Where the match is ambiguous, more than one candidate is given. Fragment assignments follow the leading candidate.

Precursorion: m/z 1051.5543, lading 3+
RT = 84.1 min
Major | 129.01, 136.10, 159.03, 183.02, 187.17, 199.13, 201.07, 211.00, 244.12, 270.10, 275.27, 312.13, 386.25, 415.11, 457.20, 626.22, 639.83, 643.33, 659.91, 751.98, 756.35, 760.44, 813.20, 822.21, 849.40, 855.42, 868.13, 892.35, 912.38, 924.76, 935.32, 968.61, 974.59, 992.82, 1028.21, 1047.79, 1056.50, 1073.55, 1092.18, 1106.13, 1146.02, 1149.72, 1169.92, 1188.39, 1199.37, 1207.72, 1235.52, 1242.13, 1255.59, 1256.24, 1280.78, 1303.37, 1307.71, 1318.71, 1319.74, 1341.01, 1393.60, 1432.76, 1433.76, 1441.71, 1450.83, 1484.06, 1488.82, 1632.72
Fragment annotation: y1-H2O at 129.01; Imm-W at 159.03; y2 at 275.27; b3 at 386.25; b6-NH3 at 626.22; b6 at 643.33; y13^2+ at 659.91; b15-H2O^2+ at 751.98; b7 at 756.35; b8 at 855.42; y9 at 892.35; y20^2+ at 1028.21; y21^2+ at 1056.50; y22^2+ at 1106.13; y23^2+ at 1149.72; y24^2+ at 1199.37; y25^2+ at 1255.59; b26^2+ or y26-H2O^2+ at 1303.37; y13 at 1318.71; y13 isotope at 1319.74; y27^2+ at 1341.01; y14 at 1432.76; y14 isotope at 1433.76; y30^2+ at 1484.06; y16 at 1632.72
Possible sequences:
#1 WAQSGLIVSVGPPVESINPETVSGLSTGDKK (0.99)
PTMs: none
Error: +0.3 ppm
Matched intensity: 49%
Bonds covered: 14 of 30
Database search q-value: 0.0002

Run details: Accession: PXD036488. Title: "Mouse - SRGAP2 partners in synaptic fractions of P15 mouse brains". Sample: Mus musculus. Sample conditions: strain: Swiss; material: brain synaptic membrane fraction; time: postnatal day 15; extract: co-immunoprecipitation, on-bead tryptic digest. Proteolysis: trypsin. The fragmentation method was HCD, and the measurements were made on Orbitrap Fusion. Fragments were measured at unit resolution, so match them within 0.5 m/z.